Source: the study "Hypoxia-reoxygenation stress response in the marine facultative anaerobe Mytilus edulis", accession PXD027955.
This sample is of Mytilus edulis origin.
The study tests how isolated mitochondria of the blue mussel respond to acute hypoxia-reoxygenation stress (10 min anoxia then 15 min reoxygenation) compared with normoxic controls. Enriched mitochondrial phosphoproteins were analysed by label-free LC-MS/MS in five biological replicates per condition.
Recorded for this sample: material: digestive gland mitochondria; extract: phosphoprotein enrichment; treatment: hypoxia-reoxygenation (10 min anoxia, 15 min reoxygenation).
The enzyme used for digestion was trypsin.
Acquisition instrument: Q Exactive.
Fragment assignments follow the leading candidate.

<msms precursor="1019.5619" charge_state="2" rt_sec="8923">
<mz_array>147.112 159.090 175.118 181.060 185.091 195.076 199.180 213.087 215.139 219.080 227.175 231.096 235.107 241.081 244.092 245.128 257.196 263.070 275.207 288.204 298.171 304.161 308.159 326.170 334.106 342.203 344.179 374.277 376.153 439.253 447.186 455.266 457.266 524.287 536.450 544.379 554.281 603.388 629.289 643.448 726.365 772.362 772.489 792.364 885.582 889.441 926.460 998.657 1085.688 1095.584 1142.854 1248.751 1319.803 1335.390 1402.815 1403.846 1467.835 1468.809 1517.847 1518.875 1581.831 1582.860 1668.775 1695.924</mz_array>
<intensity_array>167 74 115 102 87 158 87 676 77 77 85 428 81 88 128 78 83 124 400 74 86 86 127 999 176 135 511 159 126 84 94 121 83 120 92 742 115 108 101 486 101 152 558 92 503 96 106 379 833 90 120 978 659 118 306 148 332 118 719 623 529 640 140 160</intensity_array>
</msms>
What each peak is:
147.112 y1 +K
275.207 y2 +K
374.277 y3 +V
544.379 y5 +GL
643.448 y6 +V
772.489 y7 +E
998.657 y9 +LI
1085.688 y10 +S
1248.751 y11 +Y
231.096 b2 +ET
344.179 b3 +L
457.266 b4 +I
257.196 y2-H2O
1402.815 y13-CH4SO
1517.847 y14-CH4SO
213.087 b2-H2O
326.170 b3-H2O
439.253 b4-H2O
554.281 b5-H2O
726.365 b7-CH4SO
199.180 int LI-CO
215.139 int TL
219.080 int M[Oxidation]A
227.175 int LI
235.107 int AY
263.070 int DM[Oxidation]
334.106 int DM[Oxidation]A
342.203 int LID
376.153 int IDM[Oxidation]
447.186 int IDM[Oxidation]A
Best match: ETLIDM[Oxidation]AYSLIEVGLVKK - almost certain, 99%
Modifications: oxidation on M6 | Formula: C92H156N20O29S | Mass error: +1.2 ppm | Bonds covered: 12 of 17 | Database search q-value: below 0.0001 | Order not shown by the fragments: E1-T2, D5-A7, G14-L15